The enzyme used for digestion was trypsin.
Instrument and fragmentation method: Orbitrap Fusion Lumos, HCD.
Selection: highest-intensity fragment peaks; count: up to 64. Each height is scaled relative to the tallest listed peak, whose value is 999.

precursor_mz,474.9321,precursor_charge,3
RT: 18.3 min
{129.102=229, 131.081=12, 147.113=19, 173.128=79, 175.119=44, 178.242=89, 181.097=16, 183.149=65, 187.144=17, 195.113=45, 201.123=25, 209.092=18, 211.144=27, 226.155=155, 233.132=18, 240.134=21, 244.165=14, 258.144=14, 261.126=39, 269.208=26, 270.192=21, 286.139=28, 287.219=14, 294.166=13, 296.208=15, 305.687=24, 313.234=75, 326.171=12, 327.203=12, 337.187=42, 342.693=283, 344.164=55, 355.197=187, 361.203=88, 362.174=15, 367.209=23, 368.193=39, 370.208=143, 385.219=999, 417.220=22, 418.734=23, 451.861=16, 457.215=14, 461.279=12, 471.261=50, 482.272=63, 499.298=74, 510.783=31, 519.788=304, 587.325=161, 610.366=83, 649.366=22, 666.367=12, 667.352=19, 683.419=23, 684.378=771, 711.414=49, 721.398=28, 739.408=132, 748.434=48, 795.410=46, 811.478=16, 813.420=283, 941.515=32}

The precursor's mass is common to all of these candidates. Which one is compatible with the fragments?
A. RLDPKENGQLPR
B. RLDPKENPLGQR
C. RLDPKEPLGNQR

C = RLDPKEPLGNQR. Series b and y, matched ions: 14 for A, 14 for B and 18 for C.

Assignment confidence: 99%
Matched peaks: y1 (175.12); int PL-CO (183.15); int PL (211.14); int PK (226.16); int KE-H2O (240.13); int KE (258.14); b2 (270.19); y5++ (294.17); b5++ (305.69); int LDP (326.17); int PKE-H2O (337.19); y6++ (342.69); int PKE (355.20); b6-H2O++ (361.20); b3-H2O (367.21); b3-NH3 (368.19); b6++ (370.21); b3 (385.22); y3 (417.22); b7++ (418.73); y4-NH3 (457.22); y8++ (471.26); b4 (482.27); y9-H2O++ (510.78); y9++ (519.79); y5 (587.33); b5 (610.37); y6-NH3 (667.35); y6 (684.38); a6 (711.41); b6-H2O (721.40); b6 (739.41); y7-H2O (795.41); y7 (813.42); y8 (941.52)